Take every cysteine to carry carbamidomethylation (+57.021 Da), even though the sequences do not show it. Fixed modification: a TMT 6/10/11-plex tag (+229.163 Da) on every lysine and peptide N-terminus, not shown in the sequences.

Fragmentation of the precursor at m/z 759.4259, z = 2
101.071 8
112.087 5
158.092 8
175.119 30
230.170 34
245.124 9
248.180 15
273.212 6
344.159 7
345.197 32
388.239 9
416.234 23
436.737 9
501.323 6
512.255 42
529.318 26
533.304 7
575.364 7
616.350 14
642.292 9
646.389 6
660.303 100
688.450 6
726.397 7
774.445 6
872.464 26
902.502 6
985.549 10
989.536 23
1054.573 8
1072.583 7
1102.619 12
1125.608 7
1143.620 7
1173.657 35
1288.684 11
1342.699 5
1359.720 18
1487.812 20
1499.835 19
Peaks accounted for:
101.071: Q immonium
112.087: R-NH3 immonium
158.092: y1-NH3
175.119: y1
230.170: tag ion
245.124: y2-NH3
344.159: SQQ internal
345.197: b1
388.239: a2
416.234: b2
501.323: a3
529.318: b3
533.304: y5
616.350: b4
646.389: y6
726.397: b5-H2O
774.445: y7
872.464: b6
902.502: y8
985.549: b7
989.536: y9
1054.573: b8-H2O
1072.583: b8
1102.619: y10
1125.608: b9-H2O
1143.620: b9
1173.657: y11
Rank 1: DALSQQLSALSR, secure, 99%
Modifications: only the fixed ones | Chemical formula: C61[13C]4H113N18[15N]O22 | Theoretical neutral mass: 1516.8412 Da | Precursor mass error: -2.6 ppm | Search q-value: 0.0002 | Protein's organism: Staphylococcus aureus | Stretches of unproven order: L10-S11

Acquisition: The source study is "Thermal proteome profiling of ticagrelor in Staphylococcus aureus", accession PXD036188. organism=Staphylococcus aureus. Experimental condition: tmt mix: ticagrelor doses and temperatures (2D thermal proteome profiling). Protein cleavage by trypsin. MS used: Q Exactive.